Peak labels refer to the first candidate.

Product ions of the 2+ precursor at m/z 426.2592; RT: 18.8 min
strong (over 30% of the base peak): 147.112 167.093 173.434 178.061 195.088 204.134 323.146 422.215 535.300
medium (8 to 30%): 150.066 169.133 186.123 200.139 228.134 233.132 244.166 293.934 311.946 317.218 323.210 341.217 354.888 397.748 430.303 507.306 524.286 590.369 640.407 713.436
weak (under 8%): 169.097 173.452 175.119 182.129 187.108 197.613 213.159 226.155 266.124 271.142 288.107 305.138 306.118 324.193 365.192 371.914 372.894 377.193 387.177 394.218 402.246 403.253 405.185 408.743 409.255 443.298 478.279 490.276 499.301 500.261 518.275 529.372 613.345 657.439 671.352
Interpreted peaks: 147.112 = y1; 204.134 = y2; 317.218 = y3; 430.303 = y4; 529.372 = y5; 397.748 = y7^2; 195.088 = b2; 323.146 = b3; 422.215 = b4; 535.300 = b5; 186.123 = y2-H2O; 187.108 = y2-NH3; 640.407 = y6-NH3; 305.138 = b3-H2O; 306.118 = b3-NH3; 405.185 = b4-NH3; 518.275 = b5-NH3; 167.093 = a2; 394.218 = a4; 507.306 = a5; 200.139 = internal QV-CO; 213.159 = internal VL; 228.134 = internal QV; 266.124 = internal HQ; 341.217 = internal QVL; 365.192 = internal HQV; 478.279 = internal HQVL
Possible peptides:
* GHQVLIGK, 99%
PTMs: none
Monoisotopic mass: 850.5025 Da
Error: +1.6 ppm
Intensity explained: 62%
Backbone bonds with an ion: 7 of 7
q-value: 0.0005
Protein: Riboflavin biosynthesis protein (ribC, Q18BI2)
Measured neutral mass: 850.504 Da
Order not fixed by the main ion series: none

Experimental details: Taxonomy: Clostridioides difficile 630. Sample conditions: strain: 630; material: cell lysate; extract: RNA-bait pull-down eluate (streptavidin beads). Protease: trypsin. Instrument = Orbitrap Fusion; fragmentation = HCD.